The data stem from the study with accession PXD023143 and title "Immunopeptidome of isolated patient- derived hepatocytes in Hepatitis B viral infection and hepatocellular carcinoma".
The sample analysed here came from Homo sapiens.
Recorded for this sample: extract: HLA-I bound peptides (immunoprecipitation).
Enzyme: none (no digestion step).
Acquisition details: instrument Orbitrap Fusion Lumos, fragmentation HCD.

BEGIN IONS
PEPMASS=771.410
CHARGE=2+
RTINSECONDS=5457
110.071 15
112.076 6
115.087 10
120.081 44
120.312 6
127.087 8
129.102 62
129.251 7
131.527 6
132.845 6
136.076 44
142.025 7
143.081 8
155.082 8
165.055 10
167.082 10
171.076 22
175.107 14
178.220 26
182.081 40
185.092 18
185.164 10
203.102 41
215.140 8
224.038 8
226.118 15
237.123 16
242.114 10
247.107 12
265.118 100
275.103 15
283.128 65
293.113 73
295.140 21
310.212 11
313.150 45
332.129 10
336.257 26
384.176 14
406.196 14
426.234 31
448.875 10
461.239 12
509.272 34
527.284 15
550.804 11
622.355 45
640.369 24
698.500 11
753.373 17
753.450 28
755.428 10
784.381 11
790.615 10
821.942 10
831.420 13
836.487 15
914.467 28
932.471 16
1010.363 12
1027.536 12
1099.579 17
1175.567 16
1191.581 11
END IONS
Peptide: EYLPSQITILTTY, 0.99
Modified residues: none | Matched intensity: 45% | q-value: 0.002 | Observed mass: 1540.805 Da | Order not shown by the fragments: E1-Y2, P4-I7
Labelled peaks: y1+ 182.081, y2+ 283.128, y3+ 384.176, b2+ 293.113, b3+ 406.196, b7+ 831.420, b8+ 932.471, b2-H2O+ 275.103, b8-H2O+ 914.467, b9-H2O+ 1027.536, a2+ 265.118, PSQ-H2O internal 295.140, PSQ internal 313.150, LPSQ internal 426.234, YLPS internal 461.239, PSQIT internal 527.284, PSQITI internal 640.369, imm Y 136.076